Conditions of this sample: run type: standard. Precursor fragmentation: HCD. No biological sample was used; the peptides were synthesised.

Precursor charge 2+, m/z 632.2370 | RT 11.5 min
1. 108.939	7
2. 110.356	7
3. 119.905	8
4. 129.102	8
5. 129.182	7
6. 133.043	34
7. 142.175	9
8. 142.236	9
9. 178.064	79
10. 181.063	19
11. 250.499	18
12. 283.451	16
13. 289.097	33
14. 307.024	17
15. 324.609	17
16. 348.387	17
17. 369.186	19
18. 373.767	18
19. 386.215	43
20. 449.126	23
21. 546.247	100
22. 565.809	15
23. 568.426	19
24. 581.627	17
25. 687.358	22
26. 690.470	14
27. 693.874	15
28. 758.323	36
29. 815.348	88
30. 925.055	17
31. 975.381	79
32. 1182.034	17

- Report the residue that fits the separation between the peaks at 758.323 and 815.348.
  The interval measures 57.025 and matches glycine (G), residue mass 57.021.

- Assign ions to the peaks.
  m/z 546.25: y4
m/z 815.35: y7
m/z 975.38: y8
m/z 386.22: y3
m/z 758.32: y6
m/z 133.04: a1
m/z 289.10: b2
m/z 449.13: b3
m/z 369.19: y3-NH3

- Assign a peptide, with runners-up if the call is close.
  C(cam)QC(cam)GPDC(cam)PNR (confidence 99%)

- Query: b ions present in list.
  b2 and b3.

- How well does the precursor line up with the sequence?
  The calculated m/z comes out at 632.2368, for an error of +0.3 ppm.